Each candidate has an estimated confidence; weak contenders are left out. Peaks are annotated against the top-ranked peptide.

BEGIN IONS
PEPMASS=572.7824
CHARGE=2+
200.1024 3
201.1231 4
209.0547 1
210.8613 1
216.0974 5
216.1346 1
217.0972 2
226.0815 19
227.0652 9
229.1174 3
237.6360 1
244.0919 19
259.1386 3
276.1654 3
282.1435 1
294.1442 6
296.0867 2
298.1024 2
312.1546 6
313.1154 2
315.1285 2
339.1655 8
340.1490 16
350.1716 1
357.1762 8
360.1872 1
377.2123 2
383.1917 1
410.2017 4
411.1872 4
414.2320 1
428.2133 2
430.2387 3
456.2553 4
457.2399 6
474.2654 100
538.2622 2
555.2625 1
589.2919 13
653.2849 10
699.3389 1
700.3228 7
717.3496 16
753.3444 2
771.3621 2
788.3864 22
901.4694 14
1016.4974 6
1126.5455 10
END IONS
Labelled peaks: 200.10 int AQ | 201.12 int DL-CO | 216.10 a2 | 226.08 b2-H2O | 227.07 b2-NH3 | 229.12 int DL | 244.09 b2 | 259.14 y2-NH3 | 276.17 y2 | 315.13 int AQD | 339.17 b3-H2O | 340.15 b3-NH3 | 350.17 y6-H2O(2+) | 357.18 b3 | 360.19 y3-NH3 | 377.21 y3 | 410.20 b4-H2O | 411.19 b4-NH3 | 428.21 b4 | 456.26 y4-H2O | 457.24 y4-NH3 | 474.27 y4 | 538.26 b5-H2O | 589.29 y5 | 653.28 b6-H2O | 699.34 y6-H2O | 700.32 y6-NH3 | 717.35 y6 | 771.36 y7-NH3 | 788.39 y7 | 901.47 y8 | 1016.50 y9
Suggested sequence: QDLAQDPTTR
Match confidence: firm
Precursor mass error: -1.5 ppm; Backbone bonds with an ion: 8 of 9; Observed mass: 1143.550 Da; Cleavage: one end was not made by the enzyme; Residues the ladder does not order: T9-R10

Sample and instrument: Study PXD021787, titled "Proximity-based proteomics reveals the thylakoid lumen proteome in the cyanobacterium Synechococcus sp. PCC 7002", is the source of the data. The study's record names Synechococcus sp. and Picosynechococcus sp. PCC 7002. Recorded for this sample: strain: PCC 7002; material: cells; medium: A+ medium, 37 °C, continuous light; treatment: biotin-phenol 2.5 mM 30 min then H2O2 10 mM 1 min (APEX2 labelling); extract: streptavidin enrichment of biotinylated proteins, on-bead trypsin digest. Protease: trypsin. Data acquired on Q Exactive HF-X. Charge deconvolution was applied to those fragments whose charge was readable.